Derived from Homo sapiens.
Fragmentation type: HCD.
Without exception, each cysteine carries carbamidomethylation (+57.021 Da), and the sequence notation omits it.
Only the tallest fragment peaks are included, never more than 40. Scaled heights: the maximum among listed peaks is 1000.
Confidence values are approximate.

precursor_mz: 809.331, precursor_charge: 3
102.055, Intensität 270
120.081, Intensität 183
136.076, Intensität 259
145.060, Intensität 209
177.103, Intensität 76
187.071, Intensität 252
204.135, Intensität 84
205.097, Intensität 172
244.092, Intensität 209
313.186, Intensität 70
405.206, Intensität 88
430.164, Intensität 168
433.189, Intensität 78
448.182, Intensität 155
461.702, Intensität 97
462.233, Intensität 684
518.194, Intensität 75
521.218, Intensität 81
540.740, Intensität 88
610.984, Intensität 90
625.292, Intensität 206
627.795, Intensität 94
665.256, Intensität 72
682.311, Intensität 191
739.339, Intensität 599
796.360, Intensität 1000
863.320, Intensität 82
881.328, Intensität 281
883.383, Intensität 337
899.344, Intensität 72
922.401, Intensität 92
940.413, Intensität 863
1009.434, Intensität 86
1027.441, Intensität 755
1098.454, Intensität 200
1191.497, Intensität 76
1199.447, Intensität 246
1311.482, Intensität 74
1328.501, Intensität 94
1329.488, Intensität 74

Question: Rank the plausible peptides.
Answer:
* GFGGESGGSYGGGEEASGSGGGYGGGSGK: 99%

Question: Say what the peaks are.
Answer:
m/z 204.14: y2 +GK
m/z 405.21: y5 +GGS
m/z 462.23: y6 +G
m/z 625.29: y7 +Y
m/z 682.31: y8 +G
m/z 739.34: y9 +G
m/z 796.36: y10 +G
m/z 883.38: y11 +S
m/z 940.41: y12 +G
m/z 1027.44: y13 +S
m/z 205.10: b2 +GF
m/z 448.18: b5 +GGE
m/z 899.34: b10
m/z 1199.45: b14
m/z 1328.50: b15 +E
m/z 433.19: y11-H2O++
m/z 922.40: y12-H2O
m/z 461.70: y12-H2O++
m/z 1009.43: y13-H2O
m/z 540.74: y14-H2O++
m/z 430.16: b5-H2O
m/z 881.33: b10-H2O
m/z 177.10: a2
m/z 145.06: int(SG)
m/z 187.07: int(GE)
m/z 244.09: int(GGE)
m/z 102.06: imm. E
m/z 120.08: imm. F
m/z 136.08: imm. Y

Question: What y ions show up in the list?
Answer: y2, y5, y6, y7, y8, y9, y10, y11, y12 and y13.

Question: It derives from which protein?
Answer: Keratin, type I cytoskeletal 9 (KRT9, P35527), residues 591 to 619.

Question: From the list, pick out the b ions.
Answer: b2, b5, b10, b14 and b15.